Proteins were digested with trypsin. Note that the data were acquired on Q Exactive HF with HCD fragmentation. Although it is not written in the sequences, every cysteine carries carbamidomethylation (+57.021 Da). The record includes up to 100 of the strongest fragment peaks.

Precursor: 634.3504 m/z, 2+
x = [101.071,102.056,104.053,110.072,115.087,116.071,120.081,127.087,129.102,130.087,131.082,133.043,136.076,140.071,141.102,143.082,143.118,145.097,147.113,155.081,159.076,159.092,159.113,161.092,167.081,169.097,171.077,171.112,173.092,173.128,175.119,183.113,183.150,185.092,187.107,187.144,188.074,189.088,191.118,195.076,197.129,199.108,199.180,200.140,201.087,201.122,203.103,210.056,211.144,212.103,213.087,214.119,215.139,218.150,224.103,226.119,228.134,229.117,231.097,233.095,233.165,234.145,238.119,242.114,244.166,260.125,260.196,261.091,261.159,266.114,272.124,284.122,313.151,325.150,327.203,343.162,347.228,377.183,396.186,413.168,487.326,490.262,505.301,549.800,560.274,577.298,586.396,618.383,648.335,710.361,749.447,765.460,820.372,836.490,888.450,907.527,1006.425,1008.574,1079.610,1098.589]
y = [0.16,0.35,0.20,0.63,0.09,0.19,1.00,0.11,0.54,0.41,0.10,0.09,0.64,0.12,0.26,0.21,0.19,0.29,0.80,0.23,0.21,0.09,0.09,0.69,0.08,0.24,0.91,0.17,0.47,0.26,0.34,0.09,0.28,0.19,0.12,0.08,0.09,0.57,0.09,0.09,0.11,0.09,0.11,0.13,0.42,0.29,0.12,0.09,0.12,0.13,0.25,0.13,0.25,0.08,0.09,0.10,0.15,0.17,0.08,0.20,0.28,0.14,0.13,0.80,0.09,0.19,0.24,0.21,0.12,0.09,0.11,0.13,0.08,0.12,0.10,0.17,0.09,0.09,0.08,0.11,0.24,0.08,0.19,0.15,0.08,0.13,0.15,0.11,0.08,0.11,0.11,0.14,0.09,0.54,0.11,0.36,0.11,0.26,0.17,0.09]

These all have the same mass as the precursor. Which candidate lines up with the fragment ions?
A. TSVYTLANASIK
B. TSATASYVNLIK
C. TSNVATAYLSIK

Final answer: B, TSATASYVNLIK. For the b and y ions, the match counts are 5 for A, 10 for B and 5 for C.

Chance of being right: 0.99
Fragment ions: y1 +K 147.113; y2 +I 260.196; y4 +NL 487.326; y5 +V 586.396; y7 +SY 836.490; y8 +A 907.527; y9 +T 1008.574; y10 +A 1079.610; b2 +TS 189.088; b3 +A 260.125; y1-H2O 129.102; y1-NH3 130.087; b2-H2O 171.077; b3-H2O 242.114; b4-H2O 343.162; a2 161.092; int(VNL) 327.203; int(YVN) 377.183; Imm-Y 136.076